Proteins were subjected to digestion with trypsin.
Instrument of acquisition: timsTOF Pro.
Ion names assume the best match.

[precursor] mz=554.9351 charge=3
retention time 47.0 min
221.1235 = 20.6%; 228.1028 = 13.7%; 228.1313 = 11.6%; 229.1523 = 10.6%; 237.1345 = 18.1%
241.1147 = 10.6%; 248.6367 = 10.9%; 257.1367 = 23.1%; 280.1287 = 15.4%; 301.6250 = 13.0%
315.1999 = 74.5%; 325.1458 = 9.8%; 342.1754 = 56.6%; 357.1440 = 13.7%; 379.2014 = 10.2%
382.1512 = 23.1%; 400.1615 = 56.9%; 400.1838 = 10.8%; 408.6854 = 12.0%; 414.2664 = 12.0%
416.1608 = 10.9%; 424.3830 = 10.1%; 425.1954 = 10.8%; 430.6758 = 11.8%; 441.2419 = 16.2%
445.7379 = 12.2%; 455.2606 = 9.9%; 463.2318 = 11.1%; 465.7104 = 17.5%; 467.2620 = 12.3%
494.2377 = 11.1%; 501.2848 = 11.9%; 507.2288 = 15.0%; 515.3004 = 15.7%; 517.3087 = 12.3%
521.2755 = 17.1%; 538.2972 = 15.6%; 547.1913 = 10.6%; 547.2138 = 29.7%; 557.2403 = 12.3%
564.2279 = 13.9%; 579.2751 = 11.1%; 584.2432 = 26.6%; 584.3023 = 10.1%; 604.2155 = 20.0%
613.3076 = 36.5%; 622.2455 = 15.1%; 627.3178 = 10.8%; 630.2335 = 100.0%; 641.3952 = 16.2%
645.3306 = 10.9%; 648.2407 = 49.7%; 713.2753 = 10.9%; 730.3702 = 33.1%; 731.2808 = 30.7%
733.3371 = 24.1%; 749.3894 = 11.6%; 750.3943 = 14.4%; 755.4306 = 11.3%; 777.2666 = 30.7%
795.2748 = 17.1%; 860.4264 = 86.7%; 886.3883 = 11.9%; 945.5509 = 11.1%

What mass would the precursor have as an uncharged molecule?
The neutral mass is 1661.783 Da, from (m/z − 1.00728) × 3.

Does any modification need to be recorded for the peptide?
Yes, this peptide has oxidation on M4 and oxidation on M6.

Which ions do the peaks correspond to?
a2 257.1367; y3 315.1999; int(NLN) 342.1754; b3-H2O 382.1512; b3 400.1615; y4 414.2664; int(NLNV) 441.2419; int(INLN) 455.2606; b4 547.1913; b5-CH4SO 584.2432; b5-H2O 630.2335; y6 641.3952; b5 648.2407; b6-CH4SO 731.2808; y7 755.4306; b6-H2O 777.2666; b6 795.2748

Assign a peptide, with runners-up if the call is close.
HFDM[+15.9949]TM[+15.9949]INLNVPAK
P(correct): 99%

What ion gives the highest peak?
That peak, m/z 630.2335, is b5-H2O: the first 5 residues (HFDMT), charge 1+ after loss of water.

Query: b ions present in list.
b3, b4, b5 and b6.